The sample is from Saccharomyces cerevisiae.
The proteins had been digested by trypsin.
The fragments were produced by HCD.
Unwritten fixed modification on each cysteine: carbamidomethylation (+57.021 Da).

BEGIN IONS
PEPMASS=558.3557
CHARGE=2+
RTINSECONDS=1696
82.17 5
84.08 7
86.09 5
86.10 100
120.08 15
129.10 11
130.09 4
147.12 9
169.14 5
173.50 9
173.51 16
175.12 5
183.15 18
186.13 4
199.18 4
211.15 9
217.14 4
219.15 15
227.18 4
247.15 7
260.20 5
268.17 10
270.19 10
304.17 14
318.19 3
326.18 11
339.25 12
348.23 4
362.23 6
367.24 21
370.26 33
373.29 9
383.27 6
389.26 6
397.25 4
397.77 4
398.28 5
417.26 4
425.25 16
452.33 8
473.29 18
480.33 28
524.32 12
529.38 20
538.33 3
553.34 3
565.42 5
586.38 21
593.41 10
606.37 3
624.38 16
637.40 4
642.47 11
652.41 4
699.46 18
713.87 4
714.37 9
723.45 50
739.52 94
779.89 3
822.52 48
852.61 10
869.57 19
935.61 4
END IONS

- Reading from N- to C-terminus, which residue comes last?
  R, that is, arginine.

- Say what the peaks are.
  175.12 → y1+ +R
473.29 → y5+
586.38 → y6+ +L
699.46 → y7+ +I
869.57 → y9+ +GL
247.15 → b2+ +VF
304.17 → b3+ +G
417.26 → b4+ +L
219.15 → a2+
389.26 → a4+
318.19 → internal FGL
86.10 → immonium L/I
120.08 → immonium F

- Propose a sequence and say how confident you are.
  * VFGLILGALGR, 99%

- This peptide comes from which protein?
  2-(3-amino-3-carboxypropyl)histidine synthase subunit 1 (DPH1, P40487), residues 310 to 320.

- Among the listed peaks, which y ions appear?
  y1, y5, y6, y7 and y9.

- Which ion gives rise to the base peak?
  Assignment for m/z 86.10: immonium L/I, i.e. the immonium ion of leucine or isoleucine.

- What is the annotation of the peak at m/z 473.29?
  The peak at m/z 473.29 is the ion y5+, which here means the last 5 residues (GALGR), charge 1+.